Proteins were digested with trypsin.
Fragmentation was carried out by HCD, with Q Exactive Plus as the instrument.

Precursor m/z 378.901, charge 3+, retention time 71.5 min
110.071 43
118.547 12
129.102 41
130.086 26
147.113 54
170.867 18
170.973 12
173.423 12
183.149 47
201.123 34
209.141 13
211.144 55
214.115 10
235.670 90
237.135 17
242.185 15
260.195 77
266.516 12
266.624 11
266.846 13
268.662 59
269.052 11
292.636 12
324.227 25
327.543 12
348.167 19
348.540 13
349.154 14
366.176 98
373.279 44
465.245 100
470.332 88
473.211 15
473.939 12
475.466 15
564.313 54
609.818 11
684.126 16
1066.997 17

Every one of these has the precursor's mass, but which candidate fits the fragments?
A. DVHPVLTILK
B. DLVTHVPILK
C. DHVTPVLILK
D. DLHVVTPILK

The answer is D. Matches among the b and y ions: 3 for A, 5 for B, 3 for C and 8 for D.

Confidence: 0.99
Labelled peaks: 110.071: immonium H | 129.102: y1-H2O | 130.086: y1-NH3 | 147.113: y1 | 183.149: internal-PI-CO | 201.123: a2 | 209.141: internal-HV-CO | 211.144: internal-PI | 235.670: y4++ | 237.135: internal-HV | 242.185: y2-H2O | 260.195: y2 | 324.227: internal-PIL | 348.167: b3-H2O | 366.176: b3 | 373.279: y3 | 465.245: b4 | 470.332: y4 | 564.313: b5